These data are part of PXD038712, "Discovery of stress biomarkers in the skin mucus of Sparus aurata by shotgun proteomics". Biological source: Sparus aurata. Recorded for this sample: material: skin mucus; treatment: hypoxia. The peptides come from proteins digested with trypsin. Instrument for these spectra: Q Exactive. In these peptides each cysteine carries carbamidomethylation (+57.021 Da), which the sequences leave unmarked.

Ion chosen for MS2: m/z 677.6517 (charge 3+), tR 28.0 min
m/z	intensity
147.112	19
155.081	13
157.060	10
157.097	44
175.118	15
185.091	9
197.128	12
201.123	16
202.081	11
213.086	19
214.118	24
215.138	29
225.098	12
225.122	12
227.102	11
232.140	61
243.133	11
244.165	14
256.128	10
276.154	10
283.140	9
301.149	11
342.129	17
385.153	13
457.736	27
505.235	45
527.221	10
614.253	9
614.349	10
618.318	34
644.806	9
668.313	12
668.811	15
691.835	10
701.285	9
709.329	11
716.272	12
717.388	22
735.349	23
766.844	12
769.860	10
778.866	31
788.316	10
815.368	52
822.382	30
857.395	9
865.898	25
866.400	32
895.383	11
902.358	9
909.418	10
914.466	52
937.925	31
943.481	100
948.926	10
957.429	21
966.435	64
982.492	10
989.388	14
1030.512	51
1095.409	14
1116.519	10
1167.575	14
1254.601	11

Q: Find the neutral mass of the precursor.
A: 2029.933 Da, i.e. (m/z − 1.00728) × 3.

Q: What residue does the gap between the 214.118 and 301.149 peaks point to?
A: The spacing of 87.031 matches serine (S), whose residue mass is 87.032.

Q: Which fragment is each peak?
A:
157.10,b2
175.12,y1
185.09,int(SP)
202.08,int(GGS)
214.12,b3
225.10,int(SH)
227.10,int(PE)
232.14,y2
283.14,b4-H2O
301.15,b4
505.24,y5
618.32,y6
691.84,y14(2+)
717.39,y7
735.35,y15(2+)
769.86,y16-H2O(2+)
778.87,y16(2+)
822.38,y17(2+)
865.90,y18(2+)
866.40,y18(2+) isotope
909.42,y19(2+)
937.93,y20(2+)
943.48,y9
957.43,y21-H2O(2+)
966.44,y21(2+)
1030.51,y10
1167.58,y11
1254.60,y12

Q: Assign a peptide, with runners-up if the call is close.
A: VGGSSSSSGASHSPEVLGTDGR
Est. probability: 99%

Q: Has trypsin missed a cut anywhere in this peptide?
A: Zero missed sites.

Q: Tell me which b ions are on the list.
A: b2, b3 and b4.

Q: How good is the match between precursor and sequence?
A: Theory gives m/z 677.6506; the error is then +1.6 ppm.